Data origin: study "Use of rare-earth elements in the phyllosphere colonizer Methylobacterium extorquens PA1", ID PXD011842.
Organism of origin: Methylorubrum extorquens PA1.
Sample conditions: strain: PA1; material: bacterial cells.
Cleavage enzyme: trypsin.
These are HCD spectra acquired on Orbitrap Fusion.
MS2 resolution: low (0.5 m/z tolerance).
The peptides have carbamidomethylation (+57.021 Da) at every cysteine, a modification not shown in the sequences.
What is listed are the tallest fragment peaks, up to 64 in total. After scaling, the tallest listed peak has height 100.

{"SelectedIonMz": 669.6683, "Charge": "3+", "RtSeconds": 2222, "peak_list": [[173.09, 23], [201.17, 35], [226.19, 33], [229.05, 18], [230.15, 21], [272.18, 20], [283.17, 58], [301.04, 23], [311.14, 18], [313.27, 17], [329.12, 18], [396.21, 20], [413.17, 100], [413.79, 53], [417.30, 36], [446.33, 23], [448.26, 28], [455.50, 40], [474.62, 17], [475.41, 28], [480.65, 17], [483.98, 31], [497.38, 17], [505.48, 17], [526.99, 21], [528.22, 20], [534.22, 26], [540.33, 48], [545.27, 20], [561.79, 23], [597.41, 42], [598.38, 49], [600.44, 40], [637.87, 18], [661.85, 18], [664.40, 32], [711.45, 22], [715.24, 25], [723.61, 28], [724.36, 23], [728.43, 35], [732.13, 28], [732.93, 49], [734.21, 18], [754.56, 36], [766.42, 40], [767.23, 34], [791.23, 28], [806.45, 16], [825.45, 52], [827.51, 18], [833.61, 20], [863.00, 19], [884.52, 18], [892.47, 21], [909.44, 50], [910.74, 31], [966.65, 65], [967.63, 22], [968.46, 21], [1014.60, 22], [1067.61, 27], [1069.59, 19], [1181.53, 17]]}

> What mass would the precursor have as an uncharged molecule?
Taking the proton mass 1.00728 off the m/z and then multiplying by 3 gives 2005.983 Da.

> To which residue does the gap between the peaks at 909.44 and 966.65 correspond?
Gap of 57.21 observed, consistent with residue mass 57.02 for glycine (G).

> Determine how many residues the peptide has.
Residues: 20.

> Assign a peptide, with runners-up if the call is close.
VTDTQPGQLTGPTNGPNGPR
Assignment confidence: secure, 99%

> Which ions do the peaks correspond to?
a2 = 173.09, b2 = 201.17, y2 = 272.18, y3 = 329.12, b4 = 417.30, y9++ = 455.50, y10++ = 483.98, y11++ = 534.22, y5 = 540.33, b5 = 545.27, y6 = 597.41, b12++ = 598.38, y7 = 711.45, y15++ = 732.13, b8 = 827.51, y9-NH3 = 892.47, y9 = 909.44, y10 = 966.65, y10 iso1 = 967.63, y11 = 1067.61